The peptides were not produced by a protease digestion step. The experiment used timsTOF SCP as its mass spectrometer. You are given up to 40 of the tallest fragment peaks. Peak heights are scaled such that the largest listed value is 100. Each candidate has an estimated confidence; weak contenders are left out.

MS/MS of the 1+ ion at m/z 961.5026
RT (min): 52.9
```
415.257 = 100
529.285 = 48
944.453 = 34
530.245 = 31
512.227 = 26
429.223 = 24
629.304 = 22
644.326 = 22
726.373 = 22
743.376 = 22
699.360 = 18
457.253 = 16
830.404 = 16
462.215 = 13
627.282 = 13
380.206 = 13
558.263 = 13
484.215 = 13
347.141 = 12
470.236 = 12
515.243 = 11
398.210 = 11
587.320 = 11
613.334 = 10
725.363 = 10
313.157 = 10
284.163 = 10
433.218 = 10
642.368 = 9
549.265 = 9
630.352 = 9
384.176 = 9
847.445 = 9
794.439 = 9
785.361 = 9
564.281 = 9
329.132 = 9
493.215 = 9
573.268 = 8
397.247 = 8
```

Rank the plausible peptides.
  SLMTNPVSI | high, 99%

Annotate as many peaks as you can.
y4: 415.257
y5: 529.285
y6: 630.352
b4: 433.218
b6: 644.326
b7: 743.376
b8: 830.404
y4-H2O: 397.247
y6-NH3: 613.334
b5-NH3: 530.245
b6-NH3: 627.282
b7-H2O: 725.363
b7-NH3: 726.373
prec-NH3: 944.453
internal PVS: 284.163
internal TNP: 313.157
internal MTN-H2O: 329.132
internal MTN: 347.141
internal NPVS: 398.210